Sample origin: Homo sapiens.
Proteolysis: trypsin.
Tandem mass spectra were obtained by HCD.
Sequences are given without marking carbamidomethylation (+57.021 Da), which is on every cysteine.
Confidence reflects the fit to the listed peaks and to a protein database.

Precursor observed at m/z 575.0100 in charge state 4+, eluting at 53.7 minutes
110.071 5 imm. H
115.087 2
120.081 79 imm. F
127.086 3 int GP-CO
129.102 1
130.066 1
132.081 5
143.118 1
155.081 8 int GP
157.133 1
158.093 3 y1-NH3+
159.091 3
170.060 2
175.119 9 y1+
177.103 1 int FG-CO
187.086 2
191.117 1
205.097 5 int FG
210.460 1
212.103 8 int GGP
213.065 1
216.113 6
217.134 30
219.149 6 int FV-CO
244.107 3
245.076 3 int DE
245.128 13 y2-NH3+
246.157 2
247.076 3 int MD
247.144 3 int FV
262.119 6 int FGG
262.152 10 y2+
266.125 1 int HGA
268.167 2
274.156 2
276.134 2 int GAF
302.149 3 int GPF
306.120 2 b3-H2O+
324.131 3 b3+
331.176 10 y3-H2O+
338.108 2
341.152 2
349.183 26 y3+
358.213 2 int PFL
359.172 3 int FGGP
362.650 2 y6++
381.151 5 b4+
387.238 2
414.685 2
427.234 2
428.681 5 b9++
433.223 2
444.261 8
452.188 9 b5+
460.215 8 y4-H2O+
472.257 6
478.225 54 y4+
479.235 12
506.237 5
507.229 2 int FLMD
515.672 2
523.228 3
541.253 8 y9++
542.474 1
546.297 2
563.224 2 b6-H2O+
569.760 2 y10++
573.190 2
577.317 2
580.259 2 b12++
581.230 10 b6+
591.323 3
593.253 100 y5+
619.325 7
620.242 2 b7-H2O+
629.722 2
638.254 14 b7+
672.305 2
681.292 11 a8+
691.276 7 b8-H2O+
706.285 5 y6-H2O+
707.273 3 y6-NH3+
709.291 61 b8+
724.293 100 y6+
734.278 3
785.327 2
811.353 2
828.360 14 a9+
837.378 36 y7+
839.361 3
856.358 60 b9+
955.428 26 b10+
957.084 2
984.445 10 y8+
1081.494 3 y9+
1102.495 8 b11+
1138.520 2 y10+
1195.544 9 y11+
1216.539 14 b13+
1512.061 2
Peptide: ADHGAEGAFVFGGPFLMDESSR, fairly confident
Mods: none
Molecular formula: C101H145N27O33S
Mass error: -4.8 ppm
Explained intensity: 85%
Bonds covered: 19 of 21
Source protein: Carboxylesterase 3 (CES3, Q6UWW8)
Species: Homo sapiens
Neutral mass: 2296.011 Da
Order not shown by the fragments: A1-H3